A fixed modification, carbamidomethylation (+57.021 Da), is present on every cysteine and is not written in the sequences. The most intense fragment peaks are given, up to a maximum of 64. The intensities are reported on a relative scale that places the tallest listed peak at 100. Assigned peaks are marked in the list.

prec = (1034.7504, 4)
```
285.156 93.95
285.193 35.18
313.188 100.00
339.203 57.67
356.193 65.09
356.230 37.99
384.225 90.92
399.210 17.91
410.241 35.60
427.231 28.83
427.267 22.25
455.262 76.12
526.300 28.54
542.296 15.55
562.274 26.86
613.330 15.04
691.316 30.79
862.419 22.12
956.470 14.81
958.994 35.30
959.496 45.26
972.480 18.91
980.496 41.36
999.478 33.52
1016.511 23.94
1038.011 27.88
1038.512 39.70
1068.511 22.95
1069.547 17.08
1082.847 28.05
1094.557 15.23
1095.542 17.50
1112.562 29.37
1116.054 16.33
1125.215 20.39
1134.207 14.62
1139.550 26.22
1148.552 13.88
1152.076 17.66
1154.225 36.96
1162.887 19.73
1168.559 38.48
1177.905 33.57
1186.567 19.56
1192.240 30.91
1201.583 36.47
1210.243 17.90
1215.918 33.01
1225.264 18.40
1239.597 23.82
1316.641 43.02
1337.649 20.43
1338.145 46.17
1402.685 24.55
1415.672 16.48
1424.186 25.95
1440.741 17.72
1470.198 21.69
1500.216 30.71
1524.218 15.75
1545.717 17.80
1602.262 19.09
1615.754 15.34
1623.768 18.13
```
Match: unidentified
Precursor neutral mass: 4134.972 Da

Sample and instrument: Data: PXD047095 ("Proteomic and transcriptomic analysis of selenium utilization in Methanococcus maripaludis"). Organism of origin: Methanococcus maripaludis. Sample details: strain: JJ (DSM 2067); genome: CP026606; material: cells; medium: McSe medium. Digest: trypsin. Precursors were fragmented using HCD; instrument: Q Exactive.